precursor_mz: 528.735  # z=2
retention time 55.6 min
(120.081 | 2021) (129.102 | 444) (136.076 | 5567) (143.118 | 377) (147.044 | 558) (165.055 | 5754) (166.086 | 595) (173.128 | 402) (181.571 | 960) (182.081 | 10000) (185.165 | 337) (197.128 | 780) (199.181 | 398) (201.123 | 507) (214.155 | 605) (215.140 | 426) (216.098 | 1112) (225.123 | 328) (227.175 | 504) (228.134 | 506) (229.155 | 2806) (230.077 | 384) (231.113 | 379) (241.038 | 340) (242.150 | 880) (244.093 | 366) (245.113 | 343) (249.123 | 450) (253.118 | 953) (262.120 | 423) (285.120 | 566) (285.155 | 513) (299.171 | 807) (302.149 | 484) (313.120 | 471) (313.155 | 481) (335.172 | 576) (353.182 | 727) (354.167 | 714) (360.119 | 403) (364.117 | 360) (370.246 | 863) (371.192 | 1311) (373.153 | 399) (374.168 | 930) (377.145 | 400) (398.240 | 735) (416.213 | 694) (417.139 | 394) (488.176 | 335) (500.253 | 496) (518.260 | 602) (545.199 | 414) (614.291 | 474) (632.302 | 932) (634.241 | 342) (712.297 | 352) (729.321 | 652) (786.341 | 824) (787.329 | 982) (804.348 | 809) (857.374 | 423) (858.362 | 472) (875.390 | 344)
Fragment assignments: 182.081: y1 | 136.076: imm. Y | 120.081: imm. F | 371.192: b3 | 787.329: b7-NH3 | 253.118: y2 | 632.302: b5 | 242.150: b2 | 786.341: b7-H2O | 804.348: b7 | 353.182: b3-H2O | 354.167: b3-NH3 | 729.321: b6-H2O | 214.155: a2 | 518.260: b4 | 500.253: b4-H2O | 614.291: b5-H2O | 858.362: b8-NH3 | 262.120: FN internal | 857.374: b8-H2O | 377.145: FND internal | 230.077: ND internal | 244.093: DGA internal | 875.390: b8 | 225.123: b2-NH3
Ranking:
  QLEFNDGAY: 99%
Chemical formula: C47H65N11O17 | Calculated mass: 1055.4560 Da | Explained intensity: 53% | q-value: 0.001 | Protein: Fascin (FSCN1, Q16658) | Observed mass: 1055.455 Da

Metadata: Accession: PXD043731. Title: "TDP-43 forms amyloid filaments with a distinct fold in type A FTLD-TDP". The sample derives from Homo sapiens. The proteins were cleaved with chymotrypsin. The spectra come from Orbitrap Eclipse, and fragmentation was by HCD.